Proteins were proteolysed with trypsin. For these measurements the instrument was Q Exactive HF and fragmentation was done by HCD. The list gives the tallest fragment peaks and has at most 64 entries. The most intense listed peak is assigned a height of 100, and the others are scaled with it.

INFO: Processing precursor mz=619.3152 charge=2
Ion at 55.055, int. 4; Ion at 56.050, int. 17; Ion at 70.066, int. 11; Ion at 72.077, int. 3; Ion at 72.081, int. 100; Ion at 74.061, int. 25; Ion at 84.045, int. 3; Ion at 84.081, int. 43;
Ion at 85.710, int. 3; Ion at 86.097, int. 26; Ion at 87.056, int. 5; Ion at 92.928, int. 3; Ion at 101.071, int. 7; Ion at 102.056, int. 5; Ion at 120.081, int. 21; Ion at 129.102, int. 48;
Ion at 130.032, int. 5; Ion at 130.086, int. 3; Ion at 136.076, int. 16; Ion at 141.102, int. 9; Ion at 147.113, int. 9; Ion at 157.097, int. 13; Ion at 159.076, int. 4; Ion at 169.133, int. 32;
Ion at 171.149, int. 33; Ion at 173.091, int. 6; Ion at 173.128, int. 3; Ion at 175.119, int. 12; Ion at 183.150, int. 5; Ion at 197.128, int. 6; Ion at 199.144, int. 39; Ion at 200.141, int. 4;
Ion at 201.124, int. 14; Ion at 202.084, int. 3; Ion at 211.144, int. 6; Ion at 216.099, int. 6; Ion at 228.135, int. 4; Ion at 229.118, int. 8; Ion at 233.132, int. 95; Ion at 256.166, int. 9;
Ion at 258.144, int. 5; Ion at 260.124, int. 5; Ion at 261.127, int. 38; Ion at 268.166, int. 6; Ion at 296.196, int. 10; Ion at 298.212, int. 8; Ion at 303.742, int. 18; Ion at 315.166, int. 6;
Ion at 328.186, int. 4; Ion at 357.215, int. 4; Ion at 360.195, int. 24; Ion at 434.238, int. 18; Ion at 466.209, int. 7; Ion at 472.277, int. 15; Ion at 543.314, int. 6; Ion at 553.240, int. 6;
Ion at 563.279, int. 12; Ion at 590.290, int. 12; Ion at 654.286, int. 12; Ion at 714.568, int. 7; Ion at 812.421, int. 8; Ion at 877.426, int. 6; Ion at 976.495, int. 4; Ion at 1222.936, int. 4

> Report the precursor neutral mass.
In daltons, 1236.616, from (m/z − 1.00728) × 2.

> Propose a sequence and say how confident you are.
- GVVTNITSSGM[+15.9949]R | 99%

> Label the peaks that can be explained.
{"72.081": "Imm-V", "129.102": "a2", "86.097": "Imm-L/I", "74.061": "Imm-T", "157.097": "b2", "654.286": "y6", "175.119": "y1", "590.290": "y6-CH4SO", "256.166": "b3", "466.209": "y4", "553.240": "y5", "315.166": "int(VTN)", "87.056": "Imm-N", "357.215": "b4"}

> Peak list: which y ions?
y1, y4, y5 and y6.

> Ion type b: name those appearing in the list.
b2, b3 and b4.

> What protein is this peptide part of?
Citrate lyase alpha chain (R53137_KAKDMLNK_00189, A0ABN9YJN4), residues 116 to 127; it is shared, with other genes numbering 1.

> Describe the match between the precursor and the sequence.
Computed m/z 619.3139, giving +2.1 ppm error.